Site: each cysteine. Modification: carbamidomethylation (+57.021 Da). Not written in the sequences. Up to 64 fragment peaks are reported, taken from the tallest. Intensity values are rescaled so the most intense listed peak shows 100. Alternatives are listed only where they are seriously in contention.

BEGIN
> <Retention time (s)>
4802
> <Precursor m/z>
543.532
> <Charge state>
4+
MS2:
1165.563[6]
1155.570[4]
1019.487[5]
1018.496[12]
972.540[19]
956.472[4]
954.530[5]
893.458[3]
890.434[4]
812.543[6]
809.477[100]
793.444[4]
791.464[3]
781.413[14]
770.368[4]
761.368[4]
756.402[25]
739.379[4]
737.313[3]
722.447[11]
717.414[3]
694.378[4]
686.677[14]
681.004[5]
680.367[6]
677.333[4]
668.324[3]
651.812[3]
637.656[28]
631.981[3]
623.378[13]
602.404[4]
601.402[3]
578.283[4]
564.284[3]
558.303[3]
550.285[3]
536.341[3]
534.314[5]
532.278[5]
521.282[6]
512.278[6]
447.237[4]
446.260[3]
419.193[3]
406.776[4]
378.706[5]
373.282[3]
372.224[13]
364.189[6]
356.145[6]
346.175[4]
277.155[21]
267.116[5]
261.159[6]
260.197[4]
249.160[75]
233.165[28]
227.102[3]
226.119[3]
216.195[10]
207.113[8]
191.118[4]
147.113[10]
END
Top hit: IFSFDGRDVLQHPTWPQK
Estimated probability: 90%
Modified residues: none
Molecular formula: C101H147N27O27
Theoretical neutral mass: 2170.0960 Da
Cleavages seen: 8 of 17
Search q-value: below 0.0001
Interpreted peaks:
147.113,y(1)
233.165,a(2)
261.159,b(2)
372.224,y(3)
378.706,y(6) 2+
447.237,y(7) 2+
521.282,y(13) 3+
558.303,y(4)
637.656,y(16) 3+
686.677,y(17) 3+
739.379,y(6)-NH3
756.402,y(6)
781.413,y(13) 2+
893.458,y(7)
1019.487,b(9)-H2O
Further peaks fit a co-eluting peptide: LYSVSYLLK [z=2] - y(2) 260.197, b(2) 277.155, b(3) 364.189, y(3) 373.282, y(4) 536.341, b(5) 550.285, y(5) 623.378, y(6) 722.447, y(7) 809.477, y(8) 972.540

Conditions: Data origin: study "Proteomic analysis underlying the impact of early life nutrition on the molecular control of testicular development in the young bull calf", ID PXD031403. The biological source of the sample is Bos taurus. Sample conditions: material: testes parenchyma. The protease here was trypsin. Spectra from Q Exactive, fragmentation method HCD.